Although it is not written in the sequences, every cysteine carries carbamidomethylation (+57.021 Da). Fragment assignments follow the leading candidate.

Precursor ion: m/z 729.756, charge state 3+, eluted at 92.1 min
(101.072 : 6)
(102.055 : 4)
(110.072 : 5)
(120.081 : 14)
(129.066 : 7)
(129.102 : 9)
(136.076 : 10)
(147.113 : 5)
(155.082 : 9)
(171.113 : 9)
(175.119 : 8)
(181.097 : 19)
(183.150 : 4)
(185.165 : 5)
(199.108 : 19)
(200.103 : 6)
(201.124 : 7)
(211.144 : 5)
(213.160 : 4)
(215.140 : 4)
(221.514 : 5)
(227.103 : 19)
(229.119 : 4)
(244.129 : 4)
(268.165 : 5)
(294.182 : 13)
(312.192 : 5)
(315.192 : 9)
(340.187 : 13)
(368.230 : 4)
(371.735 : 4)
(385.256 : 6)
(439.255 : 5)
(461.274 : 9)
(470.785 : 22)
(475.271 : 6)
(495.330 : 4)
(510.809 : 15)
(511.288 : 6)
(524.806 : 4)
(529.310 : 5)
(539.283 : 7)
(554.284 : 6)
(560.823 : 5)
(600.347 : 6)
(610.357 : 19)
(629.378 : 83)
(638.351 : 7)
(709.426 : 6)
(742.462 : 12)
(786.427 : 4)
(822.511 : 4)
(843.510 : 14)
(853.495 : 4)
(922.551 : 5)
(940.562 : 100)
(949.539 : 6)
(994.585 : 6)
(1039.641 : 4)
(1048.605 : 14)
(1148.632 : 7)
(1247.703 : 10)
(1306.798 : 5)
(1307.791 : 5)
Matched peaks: 175.119: y1 +R; 385.256: y3 +PL; 629.378: y5 +PF; 315.192: y5(2+); 742.462: y6 +L; 371.735: y6(2+); 843.510: y7 +T; 940.562: y8 +P; 470.785: y8(2+); 1039.641: y9 +V; 1306.798: y12 +GPL; 994.585: y18(2+); 129.066: b2 +AG; 200.103: b3 +A; 539.283: b6 +PEL; 638.351: b7 +V; 1148.632: b12; 1247.703: b13 +V; 368.230: y3-NH3; 922.551: y8-H2O; 709.426: y13-NH3(2+); 101.072: a2; 511.288: a6; 610.357: a7; 155.082: internal GP; 171.113: internal PT-CO; 181.097: internal PT-H2O; 183.150: internal PL-CO; 185.165: internal LV-CO; 199.108: internal PT; 211.144: internal PL; 213.160: internal LV; 215.140: internal TL; 227.103: internal PE; 244.129: internal DK; 268.165: internal GPL; 294.182: internal PTL-H2O; 312.192: internal PTL; 340.187: internal PEL; 439.255: internal PELV; 554.284: internal PELVD; 102.055: imm E; 120.081: imm F; 1307.791: y12 13C
Peptide matches:
#1 AGAPELVDKGPLVPTLPFPLR 0.99
Modifications: none
Share of listed intensity explained: 80%
From protein: Chromobox protein homolog 7 (CBX7, O95931)
Position in protein: 120-140
Order taken from the database: A1-G2, P4-L6, D8-K9, G10-L12, P17-F18, P19-L20

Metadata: The sample was taken from Homo sapiens. Recorded for this sample: material: kidney tissue; method: LC-MS/MS, Q Exactive HF. Digestion was done with trypsin. For these spectra the fragmentation method was HCD.